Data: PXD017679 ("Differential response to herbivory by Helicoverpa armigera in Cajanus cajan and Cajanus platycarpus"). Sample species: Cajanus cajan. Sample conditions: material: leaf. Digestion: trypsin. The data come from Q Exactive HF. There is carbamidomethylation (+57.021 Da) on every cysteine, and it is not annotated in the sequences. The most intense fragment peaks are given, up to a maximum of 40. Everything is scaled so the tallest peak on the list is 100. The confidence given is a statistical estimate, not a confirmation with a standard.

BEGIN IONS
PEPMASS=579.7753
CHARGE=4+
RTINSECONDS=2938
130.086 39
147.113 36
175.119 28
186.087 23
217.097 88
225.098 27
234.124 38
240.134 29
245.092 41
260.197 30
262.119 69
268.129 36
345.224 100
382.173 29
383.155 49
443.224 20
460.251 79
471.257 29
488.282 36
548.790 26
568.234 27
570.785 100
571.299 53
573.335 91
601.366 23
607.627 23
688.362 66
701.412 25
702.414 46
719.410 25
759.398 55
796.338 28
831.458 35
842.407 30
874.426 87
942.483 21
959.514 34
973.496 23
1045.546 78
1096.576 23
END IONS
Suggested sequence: FNFSHGTHEYHQETLNNLK
Est. probability: 0.99
Mods: none; Formula: C103H146N30O32; Mass error: +0.1 ppm; Share of listed intensity explained: 34%; Backbone bonds with an ion: 11 of 18; Taxon: Cajanus cajan; Order taken from the database: F1-N2, F3-S4, G6-Y10
Matched peaks:
b2 262.119
y6 702.414
b2-NH3 245.092
y1-NH3 130.086
a2 234.124
y1 147.113
y4 488.282
y7 831.458
y8 959.514
y14++ 842.407
y2 260.197
y4-NH3 471.257
y9++ 548.790
y15+++ 607.627
y5 601.366
y9 1096.576
y8-NH3 942.483
internal TLNN 443.224